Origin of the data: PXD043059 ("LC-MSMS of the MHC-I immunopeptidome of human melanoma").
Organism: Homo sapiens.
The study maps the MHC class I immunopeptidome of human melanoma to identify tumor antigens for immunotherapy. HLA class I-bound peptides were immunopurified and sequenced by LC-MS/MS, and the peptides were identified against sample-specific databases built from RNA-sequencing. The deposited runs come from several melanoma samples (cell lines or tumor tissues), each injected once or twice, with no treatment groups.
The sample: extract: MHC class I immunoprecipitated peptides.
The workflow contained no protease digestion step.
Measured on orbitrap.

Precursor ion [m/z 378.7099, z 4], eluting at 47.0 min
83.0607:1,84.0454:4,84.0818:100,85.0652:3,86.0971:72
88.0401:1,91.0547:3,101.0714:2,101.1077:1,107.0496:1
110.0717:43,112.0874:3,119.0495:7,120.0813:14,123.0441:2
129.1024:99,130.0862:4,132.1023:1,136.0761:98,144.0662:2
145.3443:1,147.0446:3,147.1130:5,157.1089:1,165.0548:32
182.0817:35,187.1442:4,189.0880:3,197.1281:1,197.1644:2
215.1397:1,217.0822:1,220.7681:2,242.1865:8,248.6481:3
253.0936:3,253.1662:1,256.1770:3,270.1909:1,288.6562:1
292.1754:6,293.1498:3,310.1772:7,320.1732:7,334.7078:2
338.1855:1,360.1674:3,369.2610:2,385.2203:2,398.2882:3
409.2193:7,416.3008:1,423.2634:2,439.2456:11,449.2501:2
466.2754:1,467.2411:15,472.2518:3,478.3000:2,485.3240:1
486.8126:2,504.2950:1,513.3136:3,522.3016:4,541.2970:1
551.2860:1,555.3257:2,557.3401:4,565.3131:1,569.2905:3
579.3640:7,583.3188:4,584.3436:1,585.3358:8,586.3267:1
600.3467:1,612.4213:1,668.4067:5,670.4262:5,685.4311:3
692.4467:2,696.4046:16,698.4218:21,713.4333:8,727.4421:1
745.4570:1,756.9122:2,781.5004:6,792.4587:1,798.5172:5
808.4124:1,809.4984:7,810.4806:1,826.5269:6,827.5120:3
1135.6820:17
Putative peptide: RYFHDTLLRKY
Assignment confidence: 0.99
Modified residues: none
Molecular formula: C71H106N20O17
Precursor mass error: +4.0 ppm
Intensity explained: 55%
Bond coverage: 8 of 10
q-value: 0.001
From protein: Ectonucleotide pyrophosphatase/phosphodiesterase family member 1 (ENPP1, P22413)
Organism: Homo sapiens
Order not fixed by the main ion series: R1-Y2, H4-D5
Matched peaks: y1 182.0817, y2 310.1772, y3 466.2754, y4 579.3640, y5 692.4467, b2 320.1732, b3 467.2411, b5²⁺ 360.1674, y2-NH3 293.1498, y3-NH3 449.2501, a2 292.1754, a3 439.2456, int. TL-CO 187.1442, int. DT-CO 189.0880, int. TL-H2O 197.1281, int. TL 215.1397, int. DT 217.0822, int. HD 253.0936, int. LR 270.1909, int. LRK 398.2882, imm K-NH3 84.0818, imm L/I 86.0971, imm D 88.0401, imm K 101.1077, imm H 110.0717, imm R-NH3 112.0874, imm F 120.0813, imm Y 136.0761